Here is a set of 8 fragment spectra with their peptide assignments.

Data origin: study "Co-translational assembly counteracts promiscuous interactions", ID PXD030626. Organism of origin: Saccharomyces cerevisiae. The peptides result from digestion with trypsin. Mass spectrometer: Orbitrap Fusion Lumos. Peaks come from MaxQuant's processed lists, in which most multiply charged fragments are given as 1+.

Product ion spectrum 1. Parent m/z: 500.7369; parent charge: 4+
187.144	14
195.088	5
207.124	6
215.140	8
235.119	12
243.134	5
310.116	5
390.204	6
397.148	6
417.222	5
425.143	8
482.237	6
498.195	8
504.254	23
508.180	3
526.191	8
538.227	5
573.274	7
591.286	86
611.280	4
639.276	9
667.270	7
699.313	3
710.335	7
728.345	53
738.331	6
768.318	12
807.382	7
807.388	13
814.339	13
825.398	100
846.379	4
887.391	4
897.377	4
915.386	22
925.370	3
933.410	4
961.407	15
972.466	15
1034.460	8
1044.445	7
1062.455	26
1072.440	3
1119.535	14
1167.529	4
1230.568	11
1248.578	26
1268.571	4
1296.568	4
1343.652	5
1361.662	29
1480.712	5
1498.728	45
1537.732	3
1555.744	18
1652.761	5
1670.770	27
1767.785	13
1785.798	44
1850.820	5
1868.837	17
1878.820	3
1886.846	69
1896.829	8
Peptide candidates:
  LTDDGHLEFFPHSSANGR, probability 99%
Precursor error: +0.0 ppm; Share of listed intensity explained: 77%; Protein's organism: Saccharomyces cerevisiae; Measured neutral mass: 1998.918 Da
Assigned peaks:
187.144	14	a2
195.088	5	int. GH
207.124	6	int. PH-CO
215.140	8	b2
235.119	12	int. PH
243.134	5	int. LE
310.116	5	int. DGH
390.204	6	int. LEF
397.148	6	?
417.222	5	y4
425.143	8	int. DDGH
482.237	6	?
498.195	8	?
504.254	23	y5
508.180	3	?
526.191	8	?
538.227	5	?
573.274	7	y6-H2O
591.286	86	y6
611.280	4	a6
639.276	9	b6
667.270	7	?
699.313	3	?
710.335	7	y7-H2O
728.345	53	y7
738.331	6	?
768.318	12	?
807.382	7	?
807.388	13	y8-H2O
814.339	13	?
825.398	100	y8
846.379	4	?
887.391	4	?
897.377	4	?
915.386	22	?
925.370	3	?
933.410	4	?
961.407	15	?
972.466	15	y9
1034.460	8	?
1044.445	7	?
1062.455	26	?
1072.440	3	?
1119.535	14	y10
1167.529	4	?
1230.568	11	y11-H2O
1248.578	26	y11
1268.571	4	?
1296.568	4	?
1343.652	5	y12-H2O
1361.662	29	y12
1480.712	5	y13-H2O
1498.728	45	y13
1537.732	3	y14-H2O
1555.744	18	y14
1652.761	5	y15-H2O
1670.770	27	y15
1767.785	13	y16-H2O
1785.798	44	y16
1850.820	5	?
1868.837	17	y17-H2O
1878.820	3	?
1886.846	69	y17
1896.829	8	?

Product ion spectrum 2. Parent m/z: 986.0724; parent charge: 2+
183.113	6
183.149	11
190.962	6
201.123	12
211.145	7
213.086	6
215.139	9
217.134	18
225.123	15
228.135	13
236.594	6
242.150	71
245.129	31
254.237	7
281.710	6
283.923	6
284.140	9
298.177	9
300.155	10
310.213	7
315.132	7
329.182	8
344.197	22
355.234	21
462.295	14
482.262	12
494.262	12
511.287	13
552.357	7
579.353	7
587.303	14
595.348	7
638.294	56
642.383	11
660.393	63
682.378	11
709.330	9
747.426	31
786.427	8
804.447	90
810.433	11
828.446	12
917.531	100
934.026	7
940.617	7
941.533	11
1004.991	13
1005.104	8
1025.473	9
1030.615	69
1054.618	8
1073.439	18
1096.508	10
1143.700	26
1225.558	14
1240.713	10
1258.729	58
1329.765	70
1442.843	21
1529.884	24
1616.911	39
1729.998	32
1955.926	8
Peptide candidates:
  IQLSSLADLILGSPTTTIK, probability 99%
Precursor error: +0.1 ppm; Share of listed intensity explained: 68%; Protein's organism: Saccharomyces cerevisiae; Measured neutral mass: 1970.130 Da
Assigned peaks:
183.113	6	int. LS-H2O
183.149	11	?
190.962	6	?
201.123	12	int. LS
211.145	7	?
213.086	6	?
215.139	9	int. TI
217.134	18	?
225.123	15	b2-NH3
228.135	13	?
236.594	6	?
242.150	71	b2
245.129	31	?
254.237	7	?
281.710	6	?
283.923	6	?
284.140	9	?
298.177	9	?
300.155	10	int. LAD
310.213	7	?
315.132	7	?
329.182	8	int. QLS
344.197	22	?
355.234	21	b3
462.295	14	y4
482.262	12	?
494.262	12	?
511.287	13	b5-H2O
552.357	7	?
579.353	7	?
587.303	14	?
595.348	7	?
638.294	56	?
642.383	11	b6
660.393	63	y6
682.378	11	?
709.330	9	?
747.426	31	y7
786.427	8	?
804.447	90	y8
810.433	11	b8-H2O
828.446	12	b8
917.531	100	y9
934.026	7	?
940.617	7	?
941.533	11	b9
1004.991	13	?
1005.104	8	?
1025.473	9	?
1030.615	69	y10
1054.618	8	b10
1073.439	18	?
1096.508	10	?
1143.700	26	y11
1225.558	14	?
1240.713	10	y12-H2O
1258.729	58	y12
1329.765	70	y13
1442.843	21	y14
1529.884	24	y15
1616.911	39	y16
1729.998	32	y17
1955.926	8	?

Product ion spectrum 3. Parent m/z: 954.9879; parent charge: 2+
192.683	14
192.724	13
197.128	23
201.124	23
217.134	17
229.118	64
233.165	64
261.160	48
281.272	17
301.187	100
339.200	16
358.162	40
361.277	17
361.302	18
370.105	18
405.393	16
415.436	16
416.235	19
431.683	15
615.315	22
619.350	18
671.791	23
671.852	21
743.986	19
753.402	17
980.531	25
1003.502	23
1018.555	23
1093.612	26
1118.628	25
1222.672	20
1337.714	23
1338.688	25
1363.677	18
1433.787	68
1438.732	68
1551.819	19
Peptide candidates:
  VEEITDEIVDELTYLK, probability 90%
Precursor error: -0.2 ppm; Share of listed intensity explained: 25%; Protein's organism: Saccharomyces cerevisiae; Measured neutral mass: 1907.961 Da
Assigned peaks:
192.683	14	?
192.724	13	?
197.128	23	?
201.124	23	a2
217.134	17	?
229.118	64	b2
233.165	64	?
261.160	48	?
281.272	17	?
301.187	100	?
339.200	16	?
358.162	40	b3
361.277	17	?
361.302	18	?
370.105	18	?
405.393	16	?
415.436	16	?
416.235	19	?
431.683	15	?
615.315	22	?
619.350	18	?
671.791	23	?
671.852	21	?
743.986	19	?
753.402	17	?
980.531	25	y8
1003.502	23	?
1018.555	23	?
1093.612	26	y9
1118.628	25	?
1222.672	20	?
1337.714	23	?
1338.688	25	?
1363.677	18	?
1433.787	68	?
1438.732	68	y12
1551.819	19	y13

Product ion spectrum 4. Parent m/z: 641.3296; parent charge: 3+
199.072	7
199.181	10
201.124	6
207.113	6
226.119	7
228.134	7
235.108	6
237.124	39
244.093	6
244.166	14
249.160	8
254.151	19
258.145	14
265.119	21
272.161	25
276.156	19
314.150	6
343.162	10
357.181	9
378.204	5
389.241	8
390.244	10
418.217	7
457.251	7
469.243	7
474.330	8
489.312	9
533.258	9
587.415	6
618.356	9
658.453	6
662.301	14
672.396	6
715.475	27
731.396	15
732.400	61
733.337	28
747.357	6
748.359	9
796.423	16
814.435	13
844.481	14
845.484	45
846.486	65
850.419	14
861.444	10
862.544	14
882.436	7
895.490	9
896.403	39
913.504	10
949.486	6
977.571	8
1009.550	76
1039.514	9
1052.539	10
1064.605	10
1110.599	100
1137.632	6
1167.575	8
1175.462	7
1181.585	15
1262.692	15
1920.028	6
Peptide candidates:
  QVLVASSEVLYAEAADEK, probability 90%
Precursor error: -0.6 ppm; Share of listed intensity explained: 26%; Protein's organism: Saccharomyces cerevisiae; Measured neutral mass: 1920.967 Da
Assigned peaks:
199.072	7	?
199.181	10	?
201.124	6	?
207.113	6	?
226.119	7	?
228.134	7	b2
235.108	6	?
237.124	39	?
244.093	6	?
244.166	14	?
249.160	8	?
254.151	19	?
258.145	14	y2-H2O
265.119	21	?
272.161	25	?
276.156	19	y2
314.150	6	?
343.162	10	int. AEAA
357.181	9	?
378.204	5	?
389.241	8	?
390.244	10	?
418.217	7	?
457.251	7	?
469.243	7	?
474.330	8	?
489.312	9	?
533.258	9	y5
587.415	6	?
618.356	9	?
658.453	6	?
662.301	14	y6
672.396	6	?
715.475	27	?
731.396	15	?
732.400	61	?
733.337	28	y7
747.357	6	?
748.359	9	?
796.423	16	b8-H2O
814.435	13	b8
844.481	14	?
845.484	45	?
846.486	65	?
850.419	14	?
861.444	10	?
862.544	14	?
882.436	7	?
895.490	9	b9-H2O
896.403	39	y8
913.504	10	b9
949.486	6	?
977.571	8	?
1009.550	76	b10-NH3
1039.514	9	?
1052.539	10	?
1064.605	10	?
1110.599	100	?
1137.632	6	?
1167.575	8	?
1175.462	7	?
1181.585	15	?
1262.692	15	?
1920.028	6	?

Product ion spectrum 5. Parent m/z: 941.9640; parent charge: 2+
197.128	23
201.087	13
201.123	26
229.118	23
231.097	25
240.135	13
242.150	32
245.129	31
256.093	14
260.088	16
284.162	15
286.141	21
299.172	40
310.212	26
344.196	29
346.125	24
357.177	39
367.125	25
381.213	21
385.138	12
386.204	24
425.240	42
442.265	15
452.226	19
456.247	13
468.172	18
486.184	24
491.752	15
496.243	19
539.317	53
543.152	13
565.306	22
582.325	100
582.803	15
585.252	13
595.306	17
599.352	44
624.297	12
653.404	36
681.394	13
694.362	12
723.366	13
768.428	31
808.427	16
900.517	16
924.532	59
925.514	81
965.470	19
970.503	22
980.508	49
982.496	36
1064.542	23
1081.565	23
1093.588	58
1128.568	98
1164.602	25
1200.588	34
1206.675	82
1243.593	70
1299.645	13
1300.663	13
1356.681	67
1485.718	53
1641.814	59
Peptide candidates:
  SDGM[+15.9949]GNVLLNATVVDSFK, probability 90%
Precursor error: -0.4 ppm; Share of listed intensity explained: 13%; Protein's organism: Saccharomyces cerevisiae; Measured neutral mass: 1881.913 Da
Assigned peaks:
197.128	23	?
201.087	13	?
201.123	26	?
229.118	23	?
231.097	25	?
240.135	13	?
242.150	32	?
245.129	31	?
256.093	14	?
260.088	16	b3
284.162	15	?
286.141	21	?
299.172	40	?
310.212	26	?
344.196	29	?
346.125	24	?
357.177	39	?
367.125	25	?
381.213	21	y3
385.138	12	?
386.204	24	?
425.240	42	?
442.265	15	?
452.226	19	?
456.247	13	?
468.172	18	?
486.184	24	?
491.752	15	?
496.243	19	y4
539.317	53	?
543.152	13	?
565.306	22	?
582.325	100	?
582.803	15	?
585.252	13	?
595.306	17	y5
599.352	44	?
624.297	12	?
653.404	36	?
681.394	13	?
694.362	12	?
723.366	13	?
768.428	31	?
808.427	16	?
900.517	16	?
924.532	59	?
925.514	81	?
965.470	19	?
970.503	22	?
980.508	49	y9
982.496	36	?
1064.542	23	?
1081.565	23	?
1093.588	58	y10
1128.568	98	?
1164.602	25	?
1200.588	34	?
1206.675	82	y11
1243.593	70	?
1299.645	13	?
1300.663	13	?
1356.681	67	?
1485.718	53	?
1641.814	59	?

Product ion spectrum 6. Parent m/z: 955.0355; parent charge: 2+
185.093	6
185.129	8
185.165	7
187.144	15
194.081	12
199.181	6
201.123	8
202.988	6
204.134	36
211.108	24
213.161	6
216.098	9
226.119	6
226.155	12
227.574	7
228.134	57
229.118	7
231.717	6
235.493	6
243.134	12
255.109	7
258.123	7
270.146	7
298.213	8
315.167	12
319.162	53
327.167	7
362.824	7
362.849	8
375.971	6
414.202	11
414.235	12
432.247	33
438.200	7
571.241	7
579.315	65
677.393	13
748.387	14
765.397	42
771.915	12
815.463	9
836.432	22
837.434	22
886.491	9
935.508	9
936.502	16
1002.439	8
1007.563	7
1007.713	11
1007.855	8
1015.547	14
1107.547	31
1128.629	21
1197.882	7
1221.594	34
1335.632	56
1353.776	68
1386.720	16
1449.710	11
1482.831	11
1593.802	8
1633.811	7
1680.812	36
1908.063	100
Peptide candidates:
  ALLEEPKLEAAELLVDR, probability 90%
Precursor error: -0.2 ppm; Share of listed intensity explained: 14%; Protein's organism: Saccharomyces cerevisiae; Measured neutral mass: 1908.056 Da
Assigned peaks:
185.093	6	?
185.129	8	b2
185.165	7	?
187.144	15	?
194.081	12	?
199.181	6	?
201.123	8	?
202.988	6	?
204.134	36	?
211.108	24	?
213.161	6	?
216.098	9	?
226.119	6	?
226.155	12	?
227.574	7	?
228.134	57	?
229.118	7	?
231.717	6	?
235.493	6	?
243.134	12	?
255.109	7	?
258.123	7	?
270.146	7	?
298.213	8	b3
315.167	12	?
319.162	53	?
327.167	7	?
362.824	7	?
362.849	8	?
375.971	6	?
414.202	11	?
414.235	12	?
432.247	33	?
438.200	7	?
571.241	7	?
579.315	65	?
677.393	13	y12^2
748.387	14	?
765.397	42	?
771.915	12	?
815.463	9	y7
836.432	22	?
837.434	22	?
886.491	9	y8
935.508	9	?
936.502	16	?
1002.439	8	?
1007.563	7	?
1007.713	11	?
1007.855	8	?
1015.547	14	y9
1107.547	31	?
1128.629	21	y10
1197.882	7	?
1221.594	34	?
1335.632	56	?
1353.776	68	y12
1386.720	16	?
1449.710	11	?
1482.831	11	y13
1593.802	8	?
1633.811	7	?
1680.812	36	?
1908.063	100	?

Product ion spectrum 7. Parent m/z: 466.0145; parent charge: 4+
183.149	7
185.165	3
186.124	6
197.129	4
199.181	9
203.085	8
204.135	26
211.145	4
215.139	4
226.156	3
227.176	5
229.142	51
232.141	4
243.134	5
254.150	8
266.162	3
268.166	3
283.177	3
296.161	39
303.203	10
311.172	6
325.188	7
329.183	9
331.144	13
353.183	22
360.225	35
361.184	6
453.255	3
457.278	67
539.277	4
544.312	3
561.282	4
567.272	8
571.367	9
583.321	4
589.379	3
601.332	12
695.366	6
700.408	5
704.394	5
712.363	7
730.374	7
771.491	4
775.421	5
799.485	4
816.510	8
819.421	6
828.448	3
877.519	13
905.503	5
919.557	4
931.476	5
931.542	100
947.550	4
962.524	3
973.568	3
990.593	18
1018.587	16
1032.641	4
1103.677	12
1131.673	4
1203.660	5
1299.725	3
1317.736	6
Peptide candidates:
  AMQVHKPILLEGSPGVGK, probability 99%
Precursor error: -0.1 ppm; Share of listed intensity explained: 57%; Protein's organism: Saccharomyces cerevisiae; Measured neutral mass: 1860.029 Da
Assigned peaks:
183.149	7	int. PI-CO
185.165	3	?
186.124	6	y2-H2O
197.129	4	?
199.181	9	int. IL-CO
203.085	8	b2
204.135	26	y2
211.145	4	int. PI
215.139	4	int. LE-CO
226.156	3	int. KP
227.176	5	int. IL
229.142	51	y5^2
232.141	4	?
243.134	5	int. LE
254.150	8	int. PGV
266.162	3	int. HK
268.166	3	?
283.177	3	?
296.161	39	?
303.203	10	y3
311.172	6	int. PGVG
325.188	7	?
329.183	9	?
331.144	13	b3
353.183	22	?
360.225	35	y4
361.184	6	?
453.255	3	b8^2
457.278	67	y5
539.277	4	a5
544.312	3	y6
561.282	4	?
567.272	8	b5
571.367	9	?
583.321	4	y7-H2O
589.379	3	?
601.332	12	y7
695.366	6	b6
700.408	5	?
704.394	5	?
712.363	7	y8-H2O
730.374	7	y8
771.491	4	?
775.421	5	?
799.485	4	?
816.510	8	?
819.421	6	?
828.448	3	?
877.519	13	?
905.503	5	b8
919.557	4	?
931.476	5	?
931.542	100	?
947.550	4	?
962.524	3	?
973.568	3	?
990.593	18	a9
1018.587	16	b9
1032.641	4	?
1103.677	12	a10
1131.673	4	b10
1203.660	5	?
1299.725	3	b12-H2O
1317.736	6	b12

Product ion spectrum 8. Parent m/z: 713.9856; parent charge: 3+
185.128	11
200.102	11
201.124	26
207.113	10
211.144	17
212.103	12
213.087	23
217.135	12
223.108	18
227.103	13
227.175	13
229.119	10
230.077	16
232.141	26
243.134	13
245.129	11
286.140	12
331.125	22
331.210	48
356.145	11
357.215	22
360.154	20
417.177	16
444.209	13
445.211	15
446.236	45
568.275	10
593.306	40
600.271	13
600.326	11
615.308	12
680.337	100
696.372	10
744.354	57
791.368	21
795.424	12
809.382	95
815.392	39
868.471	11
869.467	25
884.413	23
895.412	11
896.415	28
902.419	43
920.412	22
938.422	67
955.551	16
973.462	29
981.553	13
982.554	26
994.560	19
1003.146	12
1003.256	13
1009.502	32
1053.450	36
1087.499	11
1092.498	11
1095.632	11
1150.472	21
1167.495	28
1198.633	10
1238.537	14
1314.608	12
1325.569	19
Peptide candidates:
  KLDGSNEASANDEESFDVGR, probability 99%
Precursor error: -0.1 ppm; Share of listed intensity explained: 62%; Protein's organism: Saccharomyces cerevisiae; Measured neutral mass: 2138.935 Da
Assigned peaks:
185.128	11	?
200.102	11	?
201.124	26	int. LD-CO
207.113	10	?
211.144	17	?
212.103	12	?
213.087	23	?
217.135	12	?
223.108	18	?
227.103	13	?
227.175	13	?
229.119	10	int. LD
230.077	16	int. ND
232.141	26	y2
243.134	13	?
245.129	11	?
286.140	12	int. LDG
331.125	22	int. SNE
331.210	48	y3
356.145	11	?
357.215	22	b3
360.154	20	?
417.177	16	?
444.209	13	?
445.211	15	?
446.236	45	y4
568.275	10	?
593.306	40	y5
600.271	13	?
600.326	11	?
615.308	12	b6
680.337	100	y6
696.372	10	?
744.354	57	b7
791.368	21	y7-H2O
795.424	12	?
809.382	95	y7
815.392	39	b8
868.471	11	?
869.467	25	?
884.413	23	b9-H2O
895.412	11	?
896.415	28	?
902.419	43	b9
920.412	22	y8-H2O
938.422	67	y8
955.551	16	?
973.462	29	b10
981.553	13	?
982.554	26	?
994.560	19	?
1003.146	12	?
1003.256	13	?
1009.502	32	?
1053.450	36	y9
1087.499	11	b11
1092.498	11	?
1095.632	11	?
1150.472	21	y10-NH3
1167.495	28	y10
1198.633	10	?
1238.537	14	y11
1314.608	12	?
1325.569	19	y12